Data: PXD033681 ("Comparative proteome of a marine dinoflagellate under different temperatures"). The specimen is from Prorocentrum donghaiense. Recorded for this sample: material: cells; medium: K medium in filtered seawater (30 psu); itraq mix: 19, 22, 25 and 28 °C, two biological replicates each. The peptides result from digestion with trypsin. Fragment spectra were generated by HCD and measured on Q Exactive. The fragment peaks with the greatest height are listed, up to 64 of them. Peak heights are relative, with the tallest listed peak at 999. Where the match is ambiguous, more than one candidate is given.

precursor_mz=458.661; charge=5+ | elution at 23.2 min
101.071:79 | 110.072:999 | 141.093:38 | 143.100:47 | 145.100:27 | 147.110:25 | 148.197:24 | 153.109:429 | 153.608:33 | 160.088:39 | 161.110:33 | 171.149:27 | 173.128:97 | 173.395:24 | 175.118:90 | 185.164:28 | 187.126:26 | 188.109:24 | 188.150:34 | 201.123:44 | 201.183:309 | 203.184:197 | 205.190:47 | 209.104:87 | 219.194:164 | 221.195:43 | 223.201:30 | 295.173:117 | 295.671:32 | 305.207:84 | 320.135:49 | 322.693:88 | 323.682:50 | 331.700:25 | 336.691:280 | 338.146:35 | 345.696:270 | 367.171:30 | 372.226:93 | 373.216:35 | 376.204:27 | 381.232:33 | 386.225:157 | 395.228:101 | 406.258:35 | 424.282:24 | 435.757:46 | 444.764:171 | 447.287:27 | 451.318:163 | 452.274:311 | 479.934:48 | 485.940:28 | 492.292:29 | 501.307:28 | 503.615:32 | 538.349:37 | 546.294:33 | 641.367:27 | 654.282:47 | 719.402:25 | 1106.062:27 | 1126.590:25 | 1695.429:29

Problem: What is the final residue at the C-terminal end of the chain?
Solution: Lysine, K.

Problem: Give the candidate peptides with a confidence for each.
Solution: [iTRAQ8plex]-FHTVVISTQHAEPSK[iTRAQ8plex]
Match confidence: high, 99%
Alternatives: -

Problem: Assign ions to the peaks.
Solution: 101.071 (imm(Q)); 110.072 (imm(H)); 173.128 (int TV-CO); 201.123 (int TV); 209.104 (int HA); 295.173 (b2^2); 320.135 (int HAE-H2O); 336.691 (b3-H2O^2); 338.146 (int HAE); 345.696 (b3^2); 367.171 (int TQH); 386.225 (b4-H2O^2); 395.228 (b4^2); 424.282 (a1); 435.757 (b5-H2O^2); 444.764 (b5^2); 451.318 (y1); 501.307 (b6^2); 538.349 (y2)

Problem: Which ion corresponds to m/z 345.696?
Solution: The peak at m/z 345.696 is b3^2: the first 3 residues (FHT), charge 2+.